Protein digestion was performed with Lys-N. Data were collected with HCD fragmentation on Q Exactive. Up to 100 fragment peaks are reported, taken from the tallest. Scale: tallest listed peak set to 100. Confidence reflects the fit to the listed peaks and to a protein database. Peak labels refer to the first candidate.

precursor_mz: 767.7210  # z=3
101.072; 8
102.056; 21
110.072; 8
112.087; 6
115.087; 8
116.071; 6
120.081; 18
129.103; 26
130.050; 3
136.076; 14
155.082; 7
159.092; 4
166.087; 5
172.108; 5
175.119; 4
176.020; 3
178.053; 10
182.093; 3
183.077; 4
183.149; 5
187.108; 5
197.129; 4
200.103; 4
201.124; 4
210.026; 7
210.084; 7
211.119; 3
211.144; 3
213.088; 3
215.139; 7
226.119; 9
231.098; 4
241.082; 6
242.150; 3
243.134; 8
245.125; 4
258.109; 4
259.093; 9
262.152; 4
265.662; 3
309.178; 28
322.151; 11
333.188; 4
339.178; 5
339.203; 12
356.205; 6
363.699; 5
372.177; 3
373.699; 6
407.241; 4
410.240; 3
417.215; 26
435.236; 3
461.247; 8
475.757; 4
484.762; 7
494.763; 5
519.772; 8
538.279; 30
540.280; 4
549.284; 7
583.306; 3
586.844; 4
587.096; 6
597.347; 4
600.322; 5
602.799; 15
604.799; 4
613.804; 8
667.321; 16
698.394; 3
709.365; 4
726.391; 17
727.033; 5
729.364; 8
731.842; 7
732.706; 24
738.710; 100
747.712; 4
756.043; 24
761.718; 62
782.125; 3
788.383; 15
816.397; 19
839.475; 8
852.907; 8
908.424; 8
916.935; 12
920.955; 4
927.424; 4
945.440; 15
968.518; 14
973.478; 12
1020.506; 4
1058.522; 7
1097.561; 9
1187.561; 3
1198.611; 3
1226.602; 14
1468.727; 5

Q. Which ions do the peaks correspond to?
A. a1 (101.072) | imm. E (102.056) | imm. R-NH3 (112.087) | a2 (172.108) | b2-H2O (182.093) | b2-NH3 (183.077) | b2 (200.103) | EL-CO internal (215.139) | EE-CO internal (231.098) | EE-H2O internal (241.082) | IQ internal (242.150) | EL internal (243.134) | y2-NH3 (245.125) | QE internal (258.109) | EE internal (259.093) | y2 (262.152) | y5++ (309.178) | y3 (333.188) | b3-NH3 (339.178) | b3 (356.205) | b6++ (363.699) | ELE internal (372.177) | y6++ (373.699) | y7++ (417.215) | y4 (461.247) | b8-H2O++ (475.757) | b8++ (484.762) | y9++ (538.279) | b9-H2O++ (540.280) | b9++ (549.284) | b5 (597.347) | y5-NH3 (600.322) | y10++ (602.799) | b10-H2O++ (604.799) | b10++ (613.804) | y11++ (667.321) | a6 (698.394) | b6-NH3 (709.365) | b6 (726.391) | y6-NH3 (729.364) | y12++ (731.842) | precursor-H2O+++ (761.718) | y13++ (788.383) | y7-NH3 (816.397) | b7 (839.475) | y14++ (852.907) | y15-NH3++ (908.424) | y15++ (916.935) | b15++ (920.955) | y8-NH3 (945.440) | b8 (968.518) | y16++ (973.478) | b17++ (1020.506) | y9-NH3 (1058.522) | b9 (1097.561) | y10-NH3 (1187.561) | a10 (1198.611) | b10 (1226.602) | b12 (1468.727)

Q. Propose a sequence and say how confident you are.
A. QARIQELEEELESERQARS, firm, 99%